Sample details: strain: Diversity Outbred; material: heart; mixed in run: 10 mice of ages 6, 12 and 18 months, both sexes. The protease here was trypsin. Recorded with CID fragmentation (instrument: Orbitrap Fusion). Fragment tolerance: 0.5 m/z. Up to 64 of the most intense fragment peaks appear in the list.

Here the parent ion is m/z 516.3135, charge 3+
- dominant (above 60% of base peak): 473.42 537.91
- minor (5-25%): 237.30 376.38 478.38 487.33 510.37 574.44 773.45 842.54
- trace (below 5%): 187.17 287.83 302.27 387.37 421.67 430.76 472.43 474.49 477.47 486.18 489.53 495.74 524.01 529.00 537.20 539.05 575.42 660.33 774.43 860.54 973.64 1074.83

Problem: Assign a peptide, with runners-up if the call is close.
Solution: (tmt)-DALMISLTPK(tmt)
Match confidence: very strong
Next best: -

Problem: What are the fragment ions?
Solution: y1 +K(tmt) 376.38, y2 +P 473.42, y2^2+ 237.30, y3 +T 574.44, y3^2+ 287.83, b4 660.33, b5 +I 773.45, b5^2+ 387.37, b6 +S 860.54, b6^2+ 430.76, b7 +L 973.64, b7^2+ 487.33, b8 +T 1074.83, b8^2+ 537.91, b6-H2O 842.54, b7-H2O^2+ 478.38, b8-H2O^2+ 529.00, y2 iso1 474.49, y3 iso1 575.42

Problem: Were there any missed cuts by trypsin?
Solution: Missed sites: 0.

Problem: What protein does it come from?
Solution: Ig gamma-3 chain C region (P03987), residues 131 to 140; it is shared, with other genes numbering 1.